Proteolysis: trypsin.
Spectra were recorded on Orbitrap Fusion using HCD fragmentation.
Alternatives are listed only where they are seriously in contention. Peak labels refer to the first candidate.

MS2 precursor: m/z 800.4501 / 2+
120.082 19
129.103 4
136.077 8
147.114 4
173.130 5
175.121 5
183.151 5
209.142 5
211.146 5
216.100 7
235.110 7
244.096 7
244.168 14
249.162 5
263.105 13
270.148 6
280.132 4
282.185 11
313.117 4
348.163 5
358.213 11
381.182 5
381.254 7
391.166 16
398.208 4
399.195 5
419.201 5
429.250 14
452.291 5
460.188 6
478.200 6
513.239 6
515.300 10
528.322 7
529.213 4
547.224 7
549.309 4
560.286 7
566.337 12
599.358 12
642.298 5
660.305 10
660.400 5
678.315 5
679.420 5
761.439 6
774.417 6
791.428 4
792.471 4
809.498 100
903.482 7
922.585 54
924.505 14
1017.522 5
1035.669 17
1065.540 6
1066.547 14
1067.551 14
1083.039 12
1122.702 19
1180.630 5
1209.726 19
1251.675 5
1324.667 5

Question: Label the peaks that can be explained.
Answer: 120.082 is immonium F, 129.103 is y1-H2O, 147.114 is y1, 183.151 is int. LP-CO, 211.146 is int. LP, 216.100 is int. QS, 235.110 is a2, 244.096 is int. DQ, 244.168 is y2, 263.105 is b2, 282.185 is int. PIA, 358.213 is y3, 381.254 is int. PIAV, 391.166 is b3, 429.250 is y4, 452.291 is int. PIAVA, 460.188 is b4-H2O, 478.200 is b4, 528.322 is y5, 547.224 is b5-H2O, 566.337 is int. PIAVAN, 599.358 is y6, 660.305 is b6-H2O, 660.400 is y13-H2O(2+), 678.315 is b6, 792.471 is y8-NH3, 809.498 is y8, 922.585 is y9, 1035.669 is y10, 1122.702 is y11, 1209.726 is y12

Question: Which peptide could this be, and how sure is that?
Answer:
#1 FDQSSILPIAVANPK	99%

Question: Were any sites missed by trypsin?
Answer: It has none.

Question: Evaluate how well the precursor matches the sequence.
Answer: A theoretical m/z of 800.4407 puts the error at +11.8 ppm.